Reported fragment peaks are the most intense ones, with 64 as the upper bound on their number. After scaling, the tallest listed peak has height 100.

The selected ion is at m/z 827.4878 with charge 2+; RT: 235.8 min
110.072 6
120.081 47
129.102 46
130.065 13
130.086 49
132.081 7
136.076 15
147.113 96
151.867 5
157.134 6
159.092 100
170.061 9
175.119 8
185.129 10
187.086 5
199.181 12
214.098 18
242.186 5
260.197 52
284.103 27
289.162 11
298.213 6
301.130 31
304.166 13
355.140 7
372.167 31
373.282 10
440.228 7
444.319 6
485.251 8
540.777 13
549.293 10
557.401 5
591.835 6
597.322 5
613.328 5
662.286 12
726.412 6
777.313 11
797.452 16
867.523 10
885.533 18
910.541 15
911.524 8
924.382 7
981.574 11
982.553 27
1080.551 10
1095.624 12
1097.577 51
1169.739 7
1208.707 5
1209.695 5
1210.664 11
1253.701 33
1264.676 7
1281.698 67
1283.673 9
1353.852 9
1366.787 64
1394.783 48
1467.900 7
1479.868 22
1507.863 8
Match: WNALLLRN(deam)DIALIK
Posterior probability: 98%
Modified residues: deamidation on N8 | Chemical formula: C77H128N20O20 | Calculated mass: 1652.9614 Da | Error: -0.2 ppm | Share of listed intensity explained: 74% | Bond coverage: 11 of 13 | Measured neutral mass: 1652.961 Da
Assignments:
ion	m/z
W immonium	159.092
y1	147.113
b11	1281.698
a12	1366.787
y2	260.197
b9	1097.577
y1-NH3	130.086
b12	1394.783
y1-H2O	129.102
a11	1253.701
b2	301.130
b3	372.167
b8	982.553
b2-NH3	284.103
a13	1479.868
b9-NH3++	540.777
b10	1210.664
y3	373.282
b9++	549.293
b9-NH3	1080.551
b7	867.523
int. AL	185.129
y12	1353.852
b13	1507.863
b4	485.251
b3-NH3	355.140
y10	1169.739
b11-NH3	1264.676
y13	1467.900
int. AL-CO	157.134
int. ALL	298.213
y4	444.319
y2-H2O	242.186
b10-NH3++	597.322
y5	557.401

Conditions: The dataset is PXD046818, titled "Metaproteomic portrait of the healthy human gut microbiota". Re-analysis of ten public label-free fecal metaproteomics datasets from healthy adults across several countries, aiming to define core and variable gut microbial functions and taxon contributions to metabolic pathways. Results are rank-based or averaged across datasets because preparation and analytical methods differ. Sample conditions: organism: human gut metagenome; material: feces; clinical group: healthy. Enzymatic digestion was performed using trypsin. Fragment spectra were generated by HCD and measured on orbitrap.